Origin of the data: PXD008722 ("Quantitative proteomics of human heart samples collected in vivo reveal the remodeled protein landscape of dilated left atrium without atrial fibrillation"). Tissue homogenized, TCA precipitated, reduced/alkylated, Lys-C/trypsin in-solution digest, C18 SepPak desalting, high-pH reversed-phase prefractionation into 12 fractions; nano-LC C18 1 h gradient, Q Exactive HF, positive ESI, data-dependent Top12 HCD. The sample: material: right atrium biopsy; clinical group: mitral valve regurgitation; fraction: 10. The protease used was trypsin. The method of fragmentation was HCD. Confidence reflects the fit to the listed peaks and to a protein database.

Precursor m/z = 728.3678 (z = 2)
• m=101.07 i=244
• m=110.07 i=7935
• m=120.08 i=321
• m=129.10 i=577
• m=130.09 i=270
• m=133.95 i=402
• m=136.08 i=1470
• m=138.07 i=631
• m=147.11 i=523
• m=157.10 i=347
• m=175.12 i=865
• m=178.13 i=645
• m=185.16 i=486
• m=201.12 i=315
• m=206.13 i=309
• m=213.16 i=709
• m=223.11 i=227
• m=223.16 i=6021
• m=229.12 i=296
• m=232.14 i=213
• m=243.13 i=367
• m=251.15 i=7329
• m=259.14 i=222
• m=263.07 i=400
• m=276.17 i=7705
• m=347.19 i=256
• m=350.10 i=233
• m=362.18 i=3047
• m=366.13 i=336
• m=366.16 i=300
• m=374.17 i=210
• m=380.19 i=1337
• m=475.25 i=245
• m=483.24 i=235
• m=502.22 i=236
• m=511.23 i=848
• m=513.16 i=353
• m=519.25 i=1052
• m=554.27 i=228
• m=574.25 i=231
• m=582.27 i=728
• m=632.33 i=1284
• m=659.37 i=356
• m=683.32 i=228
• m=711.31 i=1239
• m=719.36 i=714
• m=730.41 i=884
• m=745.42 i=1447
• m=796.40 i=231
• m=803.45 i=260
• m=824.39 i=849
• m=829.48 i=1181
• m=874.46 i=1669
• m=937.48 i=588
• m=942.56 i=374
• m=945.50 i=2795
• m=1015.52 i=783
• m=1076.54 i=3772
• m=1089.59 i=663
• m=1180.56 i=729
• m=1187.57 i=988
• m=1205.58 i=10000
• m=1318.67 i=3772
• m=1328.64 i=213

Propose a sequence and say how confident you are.
1. HLEMAEILGADTR - 99%

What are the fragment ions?
y(1) 175.12 | y(2) 276.17 | y(5) 519.25 | y(6) 632.33 | y(7) 745.42 | y(8) 874.46 | y(9) 945.50 | y(10) 1076.54 | y(11) 1205.58 | y(12) 1318.67 | b(2) 251.15 | b(3) 380.19 | b(4) 511.23 | b(5) 582.27 | b(6) 711.31 | b(7) 824.39 | b(8) 937.48 | b(11) 1180.56 | y(2)-NH3 259.14 | y(3)-NH3 374.17 | y(5)-NH3 502.22 | y(11)-H2O 1187.57 | b(3)-H2O 362.18 | a(2) 223.16 | a(4) 483.24 | a(5) 554.27 | a(6) 683.32 | a(7) 796.40 | parent-H2O++ 719.36 | internal LE 243.13 | imm(H) 110.07
Apparently also in the isolation window: YSDM(+15.99)IVAAIQAEK/2 at m/z 727.86, with y(1) 147.11 | y(3) 347.19 | b(3) 366.13 | y(4) 475.25 | b(4) 513.16 | y(6) 659.37 | y(7) 730.41 | y(8) 829.48 | y(9) 942.56 | y(10) 1089.59